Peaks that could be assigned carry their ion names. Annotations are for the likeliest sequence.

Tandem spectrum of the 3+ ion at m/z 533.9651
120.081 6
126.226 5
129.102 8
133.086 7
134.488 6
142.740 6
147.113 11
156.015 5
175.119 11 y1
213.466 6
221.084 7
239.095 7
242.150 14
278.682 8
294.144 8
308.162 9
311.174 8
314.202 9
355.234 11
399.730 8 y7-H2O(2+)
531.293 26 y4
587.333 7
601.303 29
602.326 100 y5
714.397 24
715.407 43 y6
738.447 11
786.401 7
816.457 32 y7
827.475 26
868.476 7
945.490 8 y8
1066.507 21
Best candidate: RKAEVAETLANLER
Probability correct: 90%
Runners-up: none found
Modified residues: none | Molecular formula: C67H118N22O23 | Precursor mass error: -0.3 ppm | Explained intensity: 45% | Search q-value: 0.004 | Observed mass: 1598.873 Da | Residues the ladder does not order: R1-A6, N11-E13

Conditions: The study covers Spodoptera frugiperda and Trichoplusia ni. Sample details: strain: High Five; material: cells; extract: tryptic peptides, high pH reversed-phase prefractionated; method: MaxQuant Andromeda peak list, HCD FTMS. Enzyme used for proteolysis: trypsin. Charge deconvolution was applied to those fragments whose charge was readable.